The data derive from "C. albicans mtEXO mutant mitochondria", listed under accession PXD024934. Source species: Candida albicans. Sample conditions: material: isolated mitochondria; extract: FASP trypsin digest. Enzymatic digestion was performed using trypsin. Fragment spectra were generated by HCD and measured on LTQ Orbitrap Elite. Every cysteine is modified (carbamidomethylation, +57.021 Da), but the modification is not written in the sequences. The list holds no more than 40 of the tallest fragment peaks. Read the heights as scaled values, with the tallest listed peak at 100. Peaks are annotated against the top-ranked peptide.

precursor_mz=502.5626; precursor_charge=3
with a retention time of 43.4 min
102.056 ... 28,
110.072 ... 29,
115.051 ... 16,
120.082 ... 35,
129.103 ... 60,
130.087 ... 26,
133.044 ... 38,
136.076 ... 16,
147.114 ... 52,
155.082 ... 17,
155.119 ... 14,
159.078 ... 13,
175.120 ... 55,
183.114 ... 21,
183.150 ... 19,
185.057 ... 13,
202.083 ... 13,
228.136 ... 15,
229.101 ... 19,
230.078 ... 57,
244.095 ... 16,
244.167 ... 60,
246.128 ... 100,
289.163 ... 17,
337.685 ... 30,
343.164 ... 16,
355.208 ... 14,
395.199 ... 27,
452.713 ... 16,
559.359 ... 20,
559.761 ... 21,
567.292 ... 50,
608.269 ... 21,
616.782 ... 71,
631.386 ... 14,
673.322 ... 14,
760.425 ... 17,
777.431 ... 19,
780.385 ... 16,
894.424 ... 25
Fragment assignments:
  175.120 y1 +R
  337.685 y5^2+
  395.199 y6^2+ +D
  452.713 y7^2+ +D
  559.761 y9^2+ +DV
  616.782 y10^2+ +N
  673.322 y11^2+ +L
  608.269 y10-NH3^2+
  133.044 a1
  246.128 a2
  343.164 internal LND
  102.056 imm. E
Interpretation: CLNDVDDEVRDR (confidence 99%)
PTMs: only the fixed ones
Elemental formula: C58H96N20O25S
Calculated mass: 1504.6576 Da
Precursor error: +5.5 ppm
Share of listed intensity explained: 38%
Bond coverage: 7 of 11
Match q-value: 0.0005
Source protein: Coatomer subunit gamma (SEC21, A0A1D8PDE3)
Measured neutral mass: 1504.666 Da
Order not shown by the fragments: D4-V5, E8-D11